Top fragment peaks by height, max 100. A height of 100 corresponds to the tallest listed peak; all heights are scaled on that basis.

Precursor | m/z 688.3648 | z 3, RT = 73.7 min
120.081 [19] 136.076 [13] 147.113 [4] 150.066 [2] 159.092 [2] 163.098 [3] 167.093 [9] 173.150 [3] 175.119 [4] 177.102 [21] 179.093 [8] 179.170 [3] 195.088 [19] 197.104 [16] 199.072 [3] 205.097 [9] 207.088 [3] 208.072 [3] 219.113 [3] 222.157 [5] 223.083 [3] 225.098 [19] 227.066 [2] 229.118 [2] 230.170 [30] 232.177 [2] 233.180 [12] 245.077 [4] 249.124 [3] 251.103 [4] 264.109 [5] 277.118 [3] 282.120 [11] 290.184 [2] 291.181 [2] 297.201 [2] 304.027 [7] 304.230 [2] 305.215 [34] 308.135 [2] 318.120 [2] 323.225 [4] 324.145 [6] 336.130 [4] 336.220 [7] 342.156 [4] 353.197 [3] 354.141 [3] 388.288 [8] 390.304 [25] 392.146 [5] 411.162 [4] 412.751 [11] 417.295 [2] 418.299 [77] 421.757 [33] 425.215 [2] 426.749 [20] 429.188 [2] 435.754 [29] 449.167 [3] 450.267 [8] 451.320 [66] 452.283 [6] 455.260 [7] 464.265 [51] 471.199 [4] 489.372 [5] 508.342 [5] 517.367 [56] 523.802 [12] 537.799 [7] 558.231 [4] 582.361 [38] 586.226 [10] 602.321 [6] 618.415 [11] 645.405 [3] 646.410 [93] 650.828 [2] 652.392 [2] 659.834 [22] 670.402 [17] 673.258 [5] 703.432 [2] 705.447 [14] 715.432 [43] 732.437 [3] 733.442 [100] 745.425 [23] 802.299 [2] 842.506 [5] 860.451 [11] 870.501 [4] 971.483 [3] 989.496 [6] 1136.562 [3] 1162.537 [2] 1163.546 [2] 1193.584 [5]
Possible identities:
1. [TMTpro]-LVESHGFEDYMK[TMTpro], probability 99%
PTMs: a TMTpro tag on the N-terminus and a TMTpro tag on K12 | Formula: C81[13C]14H145N17[15N]4O27S | Monoisotopic mass: 2062.0691 Da | Error: +1.7 ppm | Order not shown by the fragments: none
Assignments: 451.32: y1+, 582.36: y2+, 745.43: y3+, 860.45: y4+, 989.50: y5+, 1136.56: y6+, 1193.58: y7+, 418.30: b1+, 517.37: b2+, 646.41: b3+, 733.44: b4+, 870.50: b5+, 435.75: b5++, 464.27: b6++, 537.80: b7++, 602.32: b8++, 659.83: b9++, 971.48: y5-H2O+, 715.43: b4-H2O+, 426.75: b5-H2O++, 455.26: b6-H2O++, 650.83: b9-H2O++, 390.30: a1+, 489.37: a2+, 618.42: a3+, 705.45: a4+, 842.51: a5+, 167.09: internal HG-CO, 177.10: internal GF-CO, 195.09: internal HG, 197.10: internal SH-CO, 205.10: internal GF, 207.09: internal SH-H2O, 225.10: internal SH, 227.07: internal ED-H2O, 229.12: internal VE, 245.08: internal ED, 249.12: internal FE-CO, 264.11: internal SHG-H2O, 277.12: internal FE, 282.12: internal SHG, 336.13: internal ESH-H2O, 342.16: internal HGF, 354.14: internal ESH, 392.15: internal FED, 411.16: internal ESHG, 429.19: internal SHGF, 449.17: internal GFED, 471.20: internal HGFE, 120.08: imm F, 136.08: imm Y, 305.22: intact tag

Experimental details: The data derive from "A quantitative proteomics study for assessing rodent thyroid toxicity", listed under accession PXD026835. This one is from Rattus norvegicus. Experimental condition: strain: Wistar (RjHan:WI), male; material: liver; fraction: 1. Protease used: trypsin. Fragmentation was carried out by HCD, with Q Exactive HF as the instrument.